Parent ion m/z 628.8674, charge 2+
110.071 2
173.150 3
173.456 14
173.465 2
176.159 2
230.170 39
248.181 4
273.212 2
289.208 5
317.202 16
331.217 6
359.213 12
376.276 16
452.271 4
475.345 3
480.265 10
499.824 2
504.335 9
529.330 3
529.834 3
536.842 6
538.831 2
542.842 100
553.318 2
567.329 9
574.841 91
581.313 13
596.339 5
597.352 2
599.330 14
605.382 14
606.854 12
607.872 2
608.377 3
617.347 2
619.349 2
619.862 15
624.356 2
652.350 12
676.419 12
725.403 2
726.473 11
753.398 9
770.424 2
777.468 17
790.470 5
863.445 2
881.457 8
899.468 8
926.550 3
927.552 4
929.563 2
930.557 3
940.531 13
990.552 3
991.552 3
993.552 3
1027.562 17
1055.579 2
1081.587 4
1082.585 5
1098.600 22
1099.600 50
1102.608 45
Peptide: [+229.1629]-SYTATQK[+229.1629] (confidence 99%)
PTMs: a TMT 6/10/11-plex tag on the N-terminus and a TMT 6/10/11-plex tag on K7 | Backbone bonds with an ion: 6 of 6 | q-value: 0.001 | Protein: Glyceraldehyde-3-phosphate dehydrogenase, testis-specific (GAPDHS, O14556) | Residues: 252-258 | Observed mass: 1255.720 Da | Termini: one end was not made by the enzyme | Order not shown by the fragments: none
What each peak is:
- 230.170: whole tag
- 289.208: a1
- 317.202: b1
- 376.276: y1
- 452.271: a2
- 480.265: b2
- 504.335: y2
- 553.318: a3
- 581.313: b3
- 605.382: y3
- 619.862: precursor-H2O^2
- 624.356: a4
- 652.350: b4
- 676.419: y4
- 725.403: a5
- 753.398: b5
- 777.468: y5
- 863.445: b6-H2O
- 881.457: b6
- 940.531: y6

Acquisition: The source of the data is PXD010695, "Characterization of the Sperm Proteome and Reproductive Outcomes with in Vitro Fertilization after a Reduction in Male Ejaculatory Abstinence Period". The sample derives from Homo sapiens. Recorded for this sample: material: sperm from semen; clinical group: normal. The protease here was trypsin. Instrument: Orbitrap Fusion (fragmentation by HCD).